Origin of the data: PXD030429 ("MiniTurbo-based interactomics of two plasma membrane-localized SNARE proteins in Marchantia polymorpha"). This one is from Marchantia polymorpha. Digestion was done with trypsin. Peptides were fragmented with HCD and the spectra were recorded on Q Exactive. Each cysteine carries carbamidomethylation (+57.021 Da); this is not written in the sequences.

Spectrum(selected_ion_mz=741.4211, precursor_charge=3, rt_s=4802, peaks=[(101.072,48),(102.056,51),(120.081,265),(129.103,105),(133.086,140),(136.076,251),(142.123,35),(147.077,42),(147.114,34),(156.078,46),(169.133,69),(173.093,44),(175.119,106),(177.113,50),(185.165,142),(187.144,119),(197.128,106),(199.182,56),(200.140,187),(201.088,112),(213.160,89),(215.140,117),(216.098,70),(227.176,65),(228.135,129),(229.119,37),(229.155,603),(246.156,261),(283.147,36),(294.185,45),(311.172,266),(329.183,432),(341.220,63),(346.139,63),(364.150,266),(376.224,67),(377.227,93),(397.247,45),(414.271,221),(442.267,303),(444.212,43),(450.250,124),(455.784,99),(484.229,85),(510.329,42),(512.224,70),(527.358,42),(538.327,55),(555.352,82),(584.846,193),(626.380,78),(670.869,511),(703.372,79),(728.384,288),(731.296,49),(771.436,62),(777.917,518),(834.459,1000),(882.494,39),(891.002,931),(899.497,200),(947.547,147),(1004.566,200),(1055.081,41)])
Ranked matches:
  LTNIILVDGDLQRPTVVEAR	secure, 99%
PTMs: none
Elemental formula: C97H168N28O31
Monoisotopic mass: 2221.2430 Da
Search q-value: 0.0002
Organism: Marchantia polymorpha
Neutral mass: 2221.241 Da
Peaks accounted for:
ion	m/z
y15²⁺	834.459
y16²⁺	891.002
y14²⁺	777.917
y12²⁺	670.869
b3	329.183
b4	442.267
y13²⁺	728.384
b3-H2O	311.172
y2	246.156
a4	414.271
y18²⁺	1004.566
y10²⁺	584.846
internal NI-CO	200.140
y17²⁺	947.547
internal LV-CO	185.165
internal NI	228.135
a2	187.144
b2	215.140
internal EA	201.088
y1	175.119
b2-H2O	197.128
internal LV	213.160
b5	555.352
internal TN	216.098
internal II	227.176
internal NII	341.220
y7	771.436
internal II-CO	199.182
b5-NH3	538.327
imm. E	102.056
imm. Q	101.072
internal PTVV	397.247
internal EA-CO	173.093
a5	527.358
y19²⁺	1055.081
y16-NH3²⁺	882.494
internal DL	229.119